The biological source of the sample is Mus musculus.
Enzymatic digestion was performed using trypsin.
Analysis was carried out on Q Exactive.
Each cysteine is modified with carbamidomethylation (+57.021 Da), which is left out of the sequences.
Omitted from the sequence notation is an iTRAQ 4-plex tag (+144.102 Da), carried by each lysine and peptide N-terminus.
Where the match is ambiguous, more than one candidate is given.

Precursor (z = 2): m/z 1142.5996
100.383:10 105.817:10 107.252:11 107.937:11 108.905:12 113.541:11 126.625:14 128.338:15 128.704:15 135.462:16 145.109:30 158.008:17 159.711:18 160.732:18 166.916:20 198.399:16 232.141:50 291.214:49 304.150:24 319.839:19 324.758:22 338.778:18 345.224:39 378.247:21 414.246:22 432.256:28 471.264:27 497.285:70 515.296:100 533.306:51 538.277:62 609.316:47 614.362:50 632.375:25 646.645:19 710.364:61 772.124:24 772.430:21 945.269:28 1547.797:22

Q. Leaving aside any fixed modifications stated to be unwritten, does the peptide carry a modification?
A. The answer is no.

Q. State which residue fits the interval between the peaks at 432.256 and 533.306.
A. The observed gap, 101.050, agrees with the residue mass of threonine (T), 101.048.

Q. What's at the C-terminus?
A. Residue: lysine (K).

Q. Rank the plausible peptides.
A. SLSTVASELVNETVTACSK (confidence 0.99)

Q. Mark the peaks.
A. intact tag 145.109, b1 232.141, y1 291.214, b2 345.224, y2 378.247, b3-H2O 414.246, b3 432.256, b4-H2O 515.296, b4 533.306, y3 538.277, y4 609.316, b5-H2O 614.362, b5 632.375, y5 710.364, b7-H2O 772.430

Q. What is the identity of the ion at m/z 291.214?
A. Peak at m/z 291.214, assigned y1: the last residue (K), charge 1+.

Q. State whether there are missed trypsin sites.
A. Missed cleavages: none.

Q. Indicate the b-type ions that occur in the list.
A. b1, b2, b3, b4 and b5.

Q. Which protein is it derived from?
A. A-kinase anchor protein 3 (Akap3, O88987), residues 171 to 189.